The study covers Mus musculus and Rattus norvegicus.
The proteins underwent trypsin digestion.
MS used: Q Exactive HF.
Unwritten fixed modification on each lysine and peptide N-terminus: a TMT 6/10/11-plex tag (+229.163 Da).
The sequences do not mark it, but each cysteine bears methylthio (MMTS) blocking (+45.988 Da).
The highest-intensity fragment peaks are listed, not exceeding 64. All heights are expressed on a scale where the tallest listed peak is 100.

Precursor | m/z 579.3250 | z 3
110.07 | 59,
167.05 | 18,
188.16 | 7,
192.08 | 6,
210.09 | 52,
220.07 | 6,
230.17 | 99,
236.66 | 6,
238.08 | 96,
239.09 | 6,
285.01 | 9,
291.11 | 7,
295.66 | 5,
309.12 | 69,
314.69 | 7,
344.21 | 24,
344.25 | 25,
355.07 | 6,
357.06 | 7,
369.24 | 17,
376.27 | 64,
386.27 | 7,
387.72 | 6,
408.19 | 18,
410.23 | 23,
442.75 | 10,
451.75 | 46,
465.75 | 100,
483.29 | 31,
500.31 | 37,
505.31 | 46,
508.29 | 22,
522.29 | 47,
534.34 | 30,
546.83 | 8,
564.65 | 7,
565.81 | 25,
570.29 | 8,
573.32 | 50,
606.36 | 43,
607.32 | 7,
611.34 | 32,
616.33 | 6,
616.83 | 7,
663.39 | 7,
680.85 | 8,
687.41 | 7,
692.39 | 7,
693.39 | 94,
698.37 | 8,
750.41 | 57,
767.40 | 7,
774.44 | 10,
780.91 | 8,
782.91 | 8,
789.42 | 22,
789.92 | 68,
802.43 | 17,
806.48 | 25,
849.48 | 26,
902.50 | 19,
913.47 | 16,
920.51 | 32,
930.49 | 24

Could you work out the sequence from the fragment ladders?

The 3+ precursor ion, m/z 579.3250, has neutral mass 1734.953 Da.

y ladder, starting at 19.018 for water plus a proton, read from the C-terminus:
y1 376.27: +357.25 = K(+229.16)
y2 505.31: +129.04 = E
y3 606.36: +101.05 = T
y4 693.39: +87.03 = S
y5 806.48: +113.09 = L/I
MH+ - last y ion: 929.48 = a gap that this step does not resolve

The b ladder begins at 1.007 (a proton) and is read from the N-terminus:
b1 386.27: +385.26 = R with the terminal +229.16
b2 500.31: +114.04 = N
b? 802.43: +302.12 = a gap that this step does not resolve
b? 930.49: +128.06 = Q

These singly charged ions give only part of the sequence: RN<gap 302.12>QLSTEK. Each L may be isoleucine.

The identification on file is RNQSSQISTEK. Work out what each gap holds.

QSS accounts for the 302.12 gap (calc. 302.123).
Peptide mass: 1734.963 Da (calculated).

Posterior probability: 99%
Peak labels:
230.17 → cleaved tag
314.69 → b3²⁺
376.27 → y1
386.27 → b1
465.75 → b6²⁺
483.29 → b2-NH3
500.31 → b2
505.31 → y2
522.29 → b7²⁺
565.81 → b8²⁺
573.32 → prec-H2O³⁺
606.36 → y3
607.32 → b9-H2O²⁺
611.34 → b3-NH3
616.33 → b9²⁺
616.83 → b9²⁺ isotope
680.85 → b10²⁺
693.39 → y4
698.37 → b4-NH3
774.44 → a5
802.43 → b5
806.48 → y5
902.50 → a6
913.47 → b6-NH3
930.49 → b6